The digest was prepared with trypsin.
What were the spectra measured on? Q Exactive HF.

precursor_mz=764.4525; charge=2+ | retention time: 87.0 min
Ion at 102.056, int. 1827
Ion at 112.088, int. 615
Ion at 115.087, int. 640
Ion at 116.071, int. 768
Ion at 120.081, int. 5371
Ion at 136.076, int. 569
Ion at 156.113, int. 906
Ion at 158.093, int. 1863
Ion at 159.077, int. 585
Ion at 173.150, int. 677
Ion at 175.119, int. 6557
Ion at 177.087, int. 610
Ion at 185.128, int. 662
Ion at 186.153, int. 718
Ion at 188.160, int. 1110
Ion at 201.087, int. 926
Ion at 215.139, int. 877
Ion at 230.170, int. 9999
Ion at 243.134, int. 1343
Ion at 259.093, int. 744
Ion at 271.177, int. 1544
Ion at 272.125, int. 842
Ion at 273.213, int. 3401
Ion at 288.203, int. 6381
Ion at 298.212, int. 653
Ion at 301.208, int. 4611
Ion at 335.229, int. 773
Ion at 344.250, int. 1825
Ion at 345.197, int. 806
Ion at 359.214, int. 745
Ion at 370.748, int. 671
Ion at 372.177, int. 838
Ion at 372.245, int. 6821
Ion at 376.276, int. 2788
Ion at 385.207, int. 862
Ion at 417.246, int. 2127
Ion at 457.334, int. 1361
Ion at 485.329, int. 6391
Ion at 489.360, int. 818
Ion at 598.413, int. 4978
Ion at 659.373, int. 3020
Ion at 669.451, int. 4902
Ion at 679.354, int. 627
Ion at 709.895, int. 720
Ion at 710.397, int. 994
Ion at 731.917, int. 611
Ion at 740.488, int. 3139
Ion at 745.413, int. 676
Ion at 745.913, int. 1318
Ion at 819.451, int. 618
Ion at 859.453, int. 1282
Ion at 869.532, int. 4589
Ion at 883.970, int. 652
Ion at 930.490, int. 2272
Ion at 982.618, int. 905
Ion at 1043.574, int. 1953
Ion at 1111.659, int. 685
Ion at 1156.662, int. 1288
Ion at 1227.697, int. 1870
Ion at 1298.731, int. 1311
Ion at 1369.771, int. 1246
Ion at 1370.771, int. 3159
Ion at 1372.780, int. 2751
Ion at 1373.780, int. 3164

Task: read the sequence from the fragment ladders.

At charge 2+, a precursor m/z of 764.4525 gives a neutral mass of 1526.890 Da.

Here is the y series, read from the C-terminus and starting from water plus a proton (19.018):
y1 175.119: +156.101 = R
y2 288.203: +113.084 = L/I
y3 417.246: +129.043 = E
y5 659.373: +242.127 = a gap (could be E + L/I, in either order)
y7 859.453: +200.080 = a gap (could be A + E, in either order)
y8 930.490: +71.037 = A
y9 1043.574: +113.084 = L/I
y10 1156.662: +113.088 = L/I
y11 1227.697: +71.035 = A
Last y ion to whole peptide (MH+): 300.20 = A with the terminal +229.16

b ladder, read from the N-terminal end, beginning with a proton (1.007):
b1 301.208: +300.201 = A with the terminal +229.16
b2 372.245: +71.037 = A
b3 485.329: +113.084 = L/I
b4 598.413: +113.084 = L/I
b5 669.451: +71.038 = A
b6 740.488: +71.037 = A
b7 869.532: +129.044 = E
b8 982.618: +113.086 = L/I
b9 1111.659: +129.041 = E
Going from the last b ion to the whole peptide (MH+ minus water): 398.23 = residues not identified by this step

The spectrum matches (tmt)-AALLAAELEELR, whose calculated mass is 1526.887 Da. The masses do not tell L from I, so that choice is not read from the ladders.

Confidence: very high, 99%
Fragment ions: 175.119: y1, 288.203: y2, 417.246: y3, 659.373: y5, 859.453: y7, 930.490: y8, 1043.574: y9, 1156.662: y10, 1227.697: y11, 301.208: b1, 372.245: b2, 485.329: b3, 598.413: b4, 669.451: b5, 740.488: b6, 869.532: b7, 982.618: b8, 1111.659: b9, 158.093: y1-NH3, 271.177: y2-NH3, 273.213: a1, 344.250: a2, 457.334: a3, 185.128: internal-AL, 201.087: internal-AE, 215.139: internal-EL-CO, 243.134: internal-EL, 259.093: internal-EE, 272.125: internal-AAE, 298.212: internal-ALL, 372.177: internal-ELE, 385.207: internal-LAAE, 102.056: imm(E), 112.088: imm(R-NH3), 230.170: tag ion